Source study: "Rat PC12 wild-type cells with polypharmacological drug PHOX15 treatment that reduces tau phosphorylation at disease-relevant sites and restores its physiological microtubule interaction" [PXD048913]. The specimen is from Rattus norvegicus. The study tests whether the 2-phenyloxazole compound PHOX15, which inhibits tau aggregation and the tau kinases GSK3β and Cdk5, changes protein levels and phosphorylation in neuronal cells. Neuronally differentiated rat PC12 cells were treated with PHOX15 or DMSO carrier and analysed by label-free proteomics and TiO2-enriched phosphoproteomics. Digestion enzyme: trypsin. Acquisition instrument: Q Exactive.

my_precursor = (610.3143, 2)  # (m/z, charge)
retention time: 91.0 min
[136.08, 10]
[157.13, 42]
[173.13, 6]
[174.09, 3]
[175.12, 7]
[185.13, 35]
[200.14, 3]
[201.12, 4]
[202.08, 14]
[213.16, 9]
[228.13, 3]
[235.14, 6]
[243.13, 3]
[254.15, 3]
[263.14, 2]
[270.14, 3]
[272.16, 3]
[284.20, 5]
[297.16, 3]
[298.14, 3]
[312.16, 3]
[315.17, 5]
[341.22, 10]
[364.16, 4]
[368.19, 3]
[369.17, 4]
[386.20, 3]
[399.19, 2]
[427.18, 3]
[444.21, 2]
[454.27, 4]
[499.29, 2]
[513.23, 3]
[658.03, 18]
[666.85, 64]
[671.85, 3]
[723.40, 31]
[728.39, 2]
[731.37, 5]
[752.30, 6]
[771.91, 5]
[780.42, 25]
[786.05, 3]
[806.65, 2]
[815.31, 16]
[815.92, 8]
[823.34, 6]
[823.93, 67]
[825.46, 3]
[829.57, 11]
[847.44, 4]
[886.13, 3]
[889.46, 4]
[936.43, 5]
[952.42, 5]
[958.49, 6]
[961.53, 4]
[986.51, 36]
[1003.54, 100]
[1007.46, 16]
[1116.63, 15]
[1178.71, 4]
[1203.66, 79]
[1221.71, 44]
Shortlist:
1. LVALADC[Carbamidomethyl]LC[Carbamidomethyl]GK (90%)
Molecular formula: C51H90N14O16S2
Theoretical neutral mass: 1218.6101 Da
Bonds covered: 5 of 10
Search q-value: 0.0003
Order not shown by the fragments: L1-V2, D6-L8, C9-K11
Matched peaks:
| m/z | ion |
|---|---|
| 213.16 | b2 |
| 284.20 | b3 |
| 364.16 | y3 |
| 752.30 | y6 |
| 823.34 | y7 |
| 936.43 | y8 |
| 1007.46 | y9 |